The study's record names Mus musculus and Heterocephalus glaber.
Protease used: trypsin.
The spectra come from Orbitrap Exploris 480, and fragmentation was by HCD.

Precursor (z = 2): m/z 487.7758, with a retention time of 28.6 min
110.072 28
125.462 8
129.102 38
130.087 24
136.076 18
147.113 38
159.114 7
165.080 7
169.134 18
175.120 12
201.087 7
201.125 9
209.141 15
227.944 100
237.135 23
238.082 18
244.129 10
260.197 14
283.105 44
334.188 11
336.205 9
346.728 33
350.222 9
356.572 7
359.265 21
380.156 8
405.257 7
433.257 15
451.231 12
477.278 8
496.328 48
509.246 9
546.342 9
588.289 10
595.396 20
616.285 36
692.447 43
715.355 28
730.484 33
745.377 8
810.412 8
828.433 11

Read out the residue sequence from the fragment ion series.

The 2+ precursor ion, m/z 487.7758, has neutral mass 973.537 Da.

With water plus a proton (19.018) as the starting point, the y ladder from the C-terminus reads:
y1 147.113: +128.095 = K
y2 260.197: +113.084 = L/I
y3 359.265: +99.068 = V
y4 496.328: +137.063 = H
y5 595.396: +99.068 = V
y6 692.447: +97.051 = P
What remains between the final y ion and the whole peptide (MH+)? 282.10 = an open gap

Series: b; read from: N-terminus; start: a proton (1.007):
b(n) 283.105: +282.098 = an open gap
b(n) 380.156: +97.051 = P
b(n) 616.285: +236.129 = tentatively H + V, order unknown
b(n) 715.355: +99.070 = V
b(n) 828.433: +113.078 = L/I
Last b ion to whole peptide (MH+, less water): 128.10 = K

That gives <gap 282.098>PVHVLK; these steps do not settle the rest. L is written for L/I.

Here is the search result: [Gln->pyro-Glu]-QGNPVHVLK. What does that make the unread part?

282.098 Da is [Gln->pyro-Glu]-QGN, whose residues add up to 282.096.
Peptide mass: 973.535 Da (calculated).

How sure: 99%
Identified fragments: {"110.072": "imm(H)", "129.102": "y(1)-H2O", "130.087": "y(1)-NH3", "147.113": "y(1)", "209.141": "int(VH-CO)", "237.135": "int(VH)", "260.197": "y(2)", "283.105": "b(3)", "334.188": "int(PVH)", "336.205": "int(VHV)", "346.728": "y(6)(2+)", "350.222": "int(HVL)", "359.265": "y(3)", "380.156": "b(4)", "433.257": "int(PVHV)", "496.328": "y(4)", "546.342": "int(PVHVL)", "588.289": "a(6)", "595.396": "y(5)", "616.285": "b(6)", "692.447": "y(6)", "715.355": "b(7)", "828.433": "b(8)"}